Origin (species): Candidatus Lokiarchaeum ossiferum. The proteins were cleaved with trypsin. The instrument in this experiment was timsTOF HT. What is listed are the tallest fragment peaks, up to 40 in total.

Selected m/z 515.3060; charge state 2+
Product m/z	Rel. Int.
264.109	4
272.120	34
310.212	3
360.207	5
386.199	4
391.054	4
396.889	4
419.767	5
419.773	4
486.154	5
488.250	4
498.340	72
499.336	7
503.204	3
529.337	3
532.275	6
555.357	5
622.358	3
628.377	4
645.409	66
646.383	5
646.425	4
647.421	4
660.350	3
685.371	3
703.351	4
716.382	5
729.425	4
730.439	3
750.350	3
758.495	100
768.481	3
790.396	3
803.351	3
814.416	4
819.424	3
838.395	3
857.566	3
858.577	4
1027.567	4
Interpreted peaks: 498.34 (y4); 645.41 (y5 +F); 758.50 (y6 +I); 857.57 (y7 +V); 272.12 (b3 +DGV); 532.28 (b5 +IF); 628.38 (y5-NH3)
Proposed peptide: DGVIFPIIR (prob. 99%)
Chemical formula: C49H80N12O12 | Calculated monoisotopic mass: 1028.6019 Da | Matched intensity: 70% | Cleavages seen: 4 of 8 | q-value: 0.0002 | Protein's organism: Candidatus Lokiarchaeum | Precursor neutral mass: 1028.597 Da